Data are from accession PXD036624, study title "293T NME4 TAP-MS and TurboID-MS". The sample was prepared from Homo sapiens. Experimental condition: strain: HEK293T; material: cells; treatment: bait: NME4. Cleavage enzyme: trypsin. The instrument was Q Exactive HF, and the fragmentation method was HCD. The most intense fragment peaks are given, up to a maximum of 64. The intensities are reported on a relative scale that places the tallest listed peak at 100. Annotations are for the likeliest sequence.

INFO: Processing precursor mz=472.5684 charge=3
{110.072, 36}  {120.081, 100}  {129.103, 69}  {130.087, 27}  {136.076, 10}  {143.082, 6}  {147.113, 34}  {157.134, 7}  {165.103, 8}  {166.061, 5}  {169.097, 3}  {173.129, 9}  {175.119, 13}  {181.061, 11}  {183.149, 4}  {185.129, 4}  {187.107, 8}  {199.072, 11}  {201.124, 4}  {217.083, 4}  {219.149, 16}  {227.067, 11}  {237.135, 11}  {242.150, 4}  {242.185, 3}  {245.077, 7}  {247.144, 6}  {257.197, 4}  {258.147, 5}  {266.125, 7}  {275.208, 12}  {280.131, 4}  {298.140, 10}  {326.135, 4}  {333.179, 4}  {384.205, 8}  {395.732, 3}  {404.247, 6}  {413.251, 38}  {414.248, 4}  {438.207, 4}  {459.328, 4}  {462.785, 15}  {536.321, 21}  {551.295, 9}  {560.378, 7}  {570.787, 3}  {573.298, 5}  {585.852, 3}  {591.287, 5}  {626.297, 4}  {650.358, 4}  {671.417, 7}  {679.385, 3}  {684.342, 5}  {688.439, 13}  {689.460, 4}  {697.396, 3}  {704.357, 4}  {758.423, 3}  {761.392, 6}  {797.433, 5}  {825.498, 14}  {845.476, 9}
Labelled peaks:
147.113  y1 +K
333.179  y3 +GE
570.787  y10²⁺
129.103  y1-H2O
130.087  y1-NH3
258.147  y2-H2O
626.297  b11-H2O²⁺
110.072  immonium H
120.081  immonium F
Peptide call: FQSINHNEIGEK - probable
Formula: C61H94N18O21; Calculated monoisotopic mass: 1414.6841 Da; Precursor error: -0.5 ppm; Matched intensity: 40%; Bond coverage: 3 of 11; Species: Homo sapiens; Precursor neutral mass: 1414.683 Da